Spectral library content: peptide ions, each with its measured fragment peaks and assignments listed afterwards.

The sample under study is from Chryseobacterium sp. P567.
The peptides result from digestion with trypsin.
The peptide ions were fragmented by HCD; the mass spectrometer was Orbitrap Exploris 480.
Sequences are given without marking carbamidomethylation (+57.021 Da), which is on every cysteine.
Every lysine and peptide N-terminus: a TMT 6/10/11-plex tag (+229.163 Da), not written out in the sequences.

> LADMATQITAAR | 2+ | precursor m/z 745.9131
m/z:158.0922 intensity:12 assignment:y1-NH3+, m/z:175.1187 intensity:57 assignment:y1+, m/z:202.0774 intensity:32, m/z:229.1291 intensity:14 assignment:y2-NH3+, m/z:230.1698 intensity:91 assignment:cleaved tag, m/z:300.1673 intensity:7 assignment:y3-NH3+, m/z:315.2590 intensity:37 assignment:a1+, m/z:343.2539 intensity:51 assignment:b1+, m/z:366.2013 intensity:8, m/z:407.7198 intensity:22 assignment:y8-NH3++,
m/z:414.2910 intensity:21 assignment:b2+, m/z:416.7247 intensity:11, m/z:418.2408 intensity:7 assignment:y4+, m/z:471.7491 intensity:10, m/z:529.3176 intensity:92 assignment:b3+, m/z:531.3254 intensity:7 assignment:y5+, m/z:587.8201 intensity:10, m/z:659.3832 intensity:9 assignment:y6+, m/z:660.3582 intensity:32 assignment:b4+, m/z:723.8997 intensity:33,
m/z:731.3958 intensity:40 assignment:b5+, m/z:736.9069 intensity:22 assignment:precursor-H2O++, m/z:760.4298 intensity:13 assignment:y7+, m/z:814.4332 intensity:12 assignment:b6-H2O+, m/z:831.4654 intensity:20 assignment:y8+, m/z:832.4422 intensity:24 assignment:b6+, m/z:942.4893 intensity:10 assignment:b7-H2O+, m/z:960.5004 intensity:50 assignment:b7+, m/z:962.5067 intensity:100 assignment:y9+, m/z:1073.5839 intensity:20 assignment:b8+,
m/z:1077.5337 intensity:32 assignment:y10+, m/z:1148.5710 intensity:80 assignment:y11+, m/z:1174.6298 intensity:10 assignment:b9+, m/z:1261.6539 intensity:36, m/z:1315.6699 intensity:10, m/z:1316.6818 intensity:17, m/z:1318.6765 intensity:11, m/z:1332.6920 intensity:34, m/z:1333.6925 intensity:81, m/z:1336.7002 intensity:59
Estimated confidence: 0.99

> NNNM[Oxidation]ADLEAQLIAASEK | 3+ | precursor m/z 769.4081
m/z:120.0806 intensity:8, m/z:136.0756 intensity:8, m/z:183.0762 intensity:8, m/z:200.1029 intensity:19 assignment:int(AQ), m/z:202.0775 intensity:16, m/z:230.1130 intensity:9 assignment:int(AAS), m/z:230.1700 intensity:36 assignment:cleaved tag, m/z:243.1337 intensity:18 assignment:int(LE), m/z:311.1347 intensity:8 assignment:int(EAQ-H2O), m/z:329.1456 intensity:7 assignment:int(EAQ),
m/z:331.2179 intensity:13, m/z:358.1606 intensity:9 assignment:int(DLE), m/z:360.1706 intensity:34, m/z:376.2756 intensity:52 assignment:y1+, m/z:395.6890 intensity:11, m/z:421.2037 intensity:9, m/z:444.3018 intensity:24, m/z:444.6893 intensity:20, m/z:453.2027 intensity:69, m/z:505.3180 intensity:32 assignment:y2+,
m/z:509.7447 intensity:36, m/z:572.2982 intensity:14 assignment:b3+, m/z:574.2659 intensity:37, m/z:592.3499 intensity:71 assignment:y3+, m/z:609.7846 intensity:17, m/z:663.3870 intensity:77 assignment:y4+, m/z:698.3545 intensity:8, m/z:719.3338 intensity:19 assignment:b4+, m/z:730.3560 intensity:19, m/z:734.4238 intensity:100 assignment:y5+,
m/z:790.3701 intensity:24 assignment:b5+, m/z:841.3974 intensity:14 assignment:b6-CH4SO+, m/z:847.5068 intensity:51 assignment:y6+, m/z:905.3968 intensity:96 assignment:b6+, m/z:960.5907 intensity:15 assignment:y7+, m/z:1018.4803 intensity:33 assignment:b7+, m/z:1083.5260 intensity:9 assignment:b8-CH4SO+, m/z:1147.5245 intensity:27 assignment:b8+, m/z:1218.5610 intensity:22 assignment:b9+, m/z:1346.6206 intensity:13 assignment:b10+
Estimated confidence: 0.99

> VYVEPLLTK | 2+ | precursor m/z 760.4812
m/z:176.1596 intensity:7, m/z:188.1597 intensity:7, m/z:202.0778 intensity:13, m/z:230.1701 intensity:100 assignment:cleaved tag, m/z:301.2437 intensity:34 assignment:a1+, m/z:315.2595 intensity:6, m/z:329.2387 intensity:57 assignment:b1+, m/z:343.2544 intensity:5, m/z:345.1972 intensity:5, m/z:376.2758 intensity:34 assignment:y1+,
m/z:457.2976 intensity:6, m/z:464.3072 intensity:7 assignment:a2+, m/z:473.3287 intensity:12, m/z:477.3235 intensity:30 assignment:y2+, m/z:492.3020 intensity:55 assignment:b2+, m/z:563.3760 intensity:11 assignment:a3+, m/z:570.3817 intensity:5, m/z:590.4085 intensity:22 assignment:y3+, m/z:591.3696 intensity:36 assignment:b3+, m/z:643.4195 intensity:5,
m/z:692.4184 intensity:11 assignment:a4+, m/z:703.4913 intensity:6 assignment:y4+, m/z:720.4127 intensity:71 assignment:b4+, m/z:751.4772 intensity:7 assignment:precursor-H2O++, m/z:751.9321 intensity:5, m/z:800.5433 intensity:95 assignment:y5+, m/z:817.4645 intensity:6 assignment:b5+, m/z:911.5749 intensity:9 assignment:y6-H2O+, m/z:929.5856 intensity:25 assignment:y6+, m/z:930.5483 intensity:17 assignment:b6+,
m/z:944.5074 intensity:5, m/z:950.5166 intensity:5, m/z:1028.6545 intensity:17 assignment:y7+, m/z:1043.6321 intensity:11 assignment:b7+, m/z:1144.6901 intensity:5 assignment:b8+, m/z:1177.6456 intensity:5, m/z:1191.7179 intensity:34 assignment:y8+, m/z:1290.7883 intensity:8, m/z:1361.8230 intensity:18, m/z:1362.8226 intensity:40
Estimated confidence: 0.99

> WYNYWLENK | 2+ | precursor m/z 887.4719
m/z:120.0806 intensity:5, m/z:136.0755 intensity:7 assignment:imm(Y), m/z:159.0916 intensity:4 assignment:imm(W), m/z:175.1561 intensity:6, m/z:188.1595 intensity:6, m/z:202.0775 intensity:14, m/z:230.1699 intensity:100 assignment:cleaved tag, m/z:278.1136 intensity:4 assignment:int(YN), m/z:376.2755 intensity:20 assignment:y1+, m/z:388.2545 intensity:16 assignment:a1+,
m/z:416.2494 intensity:35 assignment:b1+, m/z:473.2912 intensity:4 assignment:y2-NH3+, m/z:490.3182 intensity:27 assignment:y2+, m/z:551.3171 intensity:6 assignment:a2+, m/z:579.3124 intensity:19 assignment:b2+, m/z:619.3608 intensity:25 assignment:y3+, m/z:661.3706 intensity:5, m/z:665.3600 intensity:5 assignment:a3+, m/z:693.3548 intensity:28 assignment:b3+, m/z:732.4443 intensity:23 assignment:y4+,
m/z:774.4562 intensity:6, m/z:826.4591 intensity:4, m/z:828.4218 intensity:16 assignment:a4+, m/z:856.4174 intensity:28 assignment:b4+, m/z:878.9574 intensity:14 assignment:precursor-NH3++, m/z:918.5227 intensity:23 assignment:y5+, m/z:1014.5010 intensity:10 assignment:a5+, m/z:1042.4958 intensity:20 assignment:b5+, m/z:1081.5870 intensity:12 assignment:y6+, m/z:1155.5809 intensity:14 assignment:b6+,
m/z:1195.6279 intensity:13 assignment:y7+, m/z:1284.6238 intensity:12 assignment:b7+, m/z:1358.6925 intensity:17 assignment:y8+, m/z:1398.6688 intensity:4 assignment:b8+, m/z:1399.6530 intensity:5, m/z:1544.7681 intensity:6, m/z:1598.7830 intensity:4, m/z:1599.7831 intensity:5, m/z:1615.8079 intensity:11, m/z:1616.8090 intensity:28
Estimated confidence: 0.99